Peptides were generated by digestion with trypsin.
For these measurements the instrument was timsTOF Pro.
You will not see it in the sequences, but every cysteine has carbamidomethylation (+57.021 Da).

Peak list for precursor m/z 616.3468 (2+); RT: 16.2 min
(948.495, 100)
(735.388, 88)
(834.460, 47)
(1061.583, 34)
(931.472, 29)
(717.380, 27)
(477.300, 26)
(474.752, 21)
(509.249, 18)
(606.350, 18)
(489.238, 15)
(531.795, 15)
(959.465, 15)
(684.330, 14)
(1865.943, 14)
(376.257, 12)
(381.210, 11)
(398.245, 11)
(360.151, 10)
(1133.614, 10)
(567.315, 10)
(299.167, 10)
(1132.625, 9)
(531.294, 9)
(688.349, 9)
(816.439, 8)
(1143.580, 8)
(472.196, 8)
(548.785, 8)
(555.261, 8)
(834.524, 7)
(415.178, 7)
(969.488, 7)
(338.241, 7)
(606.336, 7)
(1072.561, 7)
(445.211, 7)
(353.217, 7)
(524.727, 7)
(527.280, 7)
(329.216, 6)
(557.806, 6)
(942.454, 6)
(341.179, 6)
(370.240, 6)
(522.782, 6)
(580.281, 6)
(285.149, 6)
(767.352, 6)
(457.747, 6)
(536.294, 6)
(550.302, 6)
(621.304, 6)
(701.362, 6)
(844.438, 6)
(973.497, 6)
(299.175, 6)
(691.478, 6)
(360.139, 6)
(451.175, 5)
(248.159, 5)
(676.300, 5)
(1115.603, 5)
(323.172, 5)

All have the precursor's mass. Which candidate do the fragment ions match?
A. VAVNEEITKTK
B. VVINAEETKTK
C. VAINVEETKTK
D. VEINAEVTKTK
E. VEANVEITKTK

Choice C (VAINVEETKTK). Matched b and y ion counts: 6 for A, 6 for B, 12 for C, 6 for D and 4 for E.

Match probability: 99%
Peak annotations:
248.159 → y2
360.139 → int(EET)
376.257 → y3
381.210 → b4-NH3
398.245 → b4
474.752 → y8^2
477.300 → y4
522.782 → y9-NH3^2
531.294 → y9^2
557.806 → y10-H2O^2
606.350 → y5
717.380 → y6-H2O
735.388 → y6
816.439 → y7-H2O
834.460 → y7
931.472 → y8-NH3
948.495 → y8
1061.583 → y9
1115.603 → y10-NH3
1132.625 → y10